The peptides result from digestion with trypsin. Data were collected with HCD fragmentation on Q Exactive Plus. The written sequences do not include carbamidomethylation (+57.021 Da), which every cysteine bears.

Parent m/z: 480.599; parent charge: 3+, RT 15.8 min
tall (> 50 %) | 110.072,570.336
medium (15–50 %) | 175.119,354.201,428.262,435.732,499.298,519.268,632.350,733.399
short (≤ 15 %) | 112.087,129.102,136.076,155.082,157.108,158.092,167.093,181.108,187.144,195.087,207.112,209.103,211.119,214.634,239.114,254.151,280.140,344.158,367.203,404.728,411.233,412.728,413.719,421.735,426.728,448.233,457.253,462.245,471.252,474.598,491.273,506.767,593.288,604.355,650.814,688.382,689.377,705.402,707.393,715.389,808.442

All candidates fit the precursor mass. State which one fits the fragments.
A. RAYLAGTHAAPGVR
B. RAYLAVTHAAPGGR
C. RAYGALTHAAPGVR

C. b and y ions with a match: 15 for A, 2 for B and 17 for C.

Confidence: confident, 99%
Fragment matches:
110.07 → immonium H
112.09 → immonium R-NH3
136.08 → immonium Y
155.08 → internal PG
157.11 → y1-H2O
158.09 → y1-NH3
175.12 → y1
181.11 → internal HA-CO
209.10 → internal HA
211.12 → b2-NH3
214.63 → y4²⁺
239.11 → internal TH
254.15 → internal PGV
280.14 → internal HAA
354.20 → y7²⁺
367.20 → b7²⁺
404.73 → y8²⁺
411.23 → y4-NH3
426.73 → b8-H2O²⁺
428.26 → y4
435.73 → b8²⁺
448.23 → b4
462.25 → b9-H2O²⁺
471.25 → b9²⁺
474.60 → prec-H2O³⁺
491.27 → a5
499.30 → y5
506.77 → b10²⁺
519.27 → b5
570.34 → y6
604.36 → a6
632.35 → b6
705.40 → a7
707.39 → y7
715.39 → b7-H2O
733.40 → b7
808.44 → y8